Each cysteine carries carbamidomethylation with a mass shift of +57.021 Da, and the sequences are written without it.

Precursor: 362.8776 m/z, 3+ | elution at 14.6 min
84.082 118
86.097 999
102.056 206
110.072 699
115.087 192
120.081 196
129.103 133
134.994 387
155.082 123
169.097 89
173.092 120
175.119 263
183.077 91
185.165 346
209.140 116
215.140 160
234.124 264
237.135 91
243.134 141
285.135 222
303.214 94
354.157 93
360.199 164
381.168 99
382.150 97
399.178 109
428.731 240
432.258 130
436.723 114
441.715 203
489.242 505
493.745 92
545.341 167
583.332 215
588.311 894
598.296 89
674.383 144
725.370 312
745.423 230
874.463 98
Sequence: VIEAELERK
Posterior probability: 0.99
PTMs: none
Calculated monoisotopic mass: 1085.6081 Da
Backbone bonds with an ion: 6 of 8
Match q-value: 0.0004
Neutral mass: 1085.611 Da
Peak assignments:
84.08 K-NH3 immonium
86.10 L/I immonium
102.06 E immonium
129.10 y1-H2O
185.17 a2
303.21 y2
428.73 y7-H2O²⁺
432.26 y3
545.34 y4
674.38 y5
745.42 y6
874.46 y7
Apparently also in the isolation window: VNFHVENAR, 3+, precursor 362.52. Ions: y1 175.12, y3 360.20, y4 489.24, y5 588.31, y6 725.37

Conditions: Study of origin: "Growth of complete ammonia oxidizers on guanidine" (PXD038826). The sample was obtained from Candidatus Nitrospira inopinata. The sample was digested using trypsin. Instrument: Q Exactive HF; fragmentation: HCD.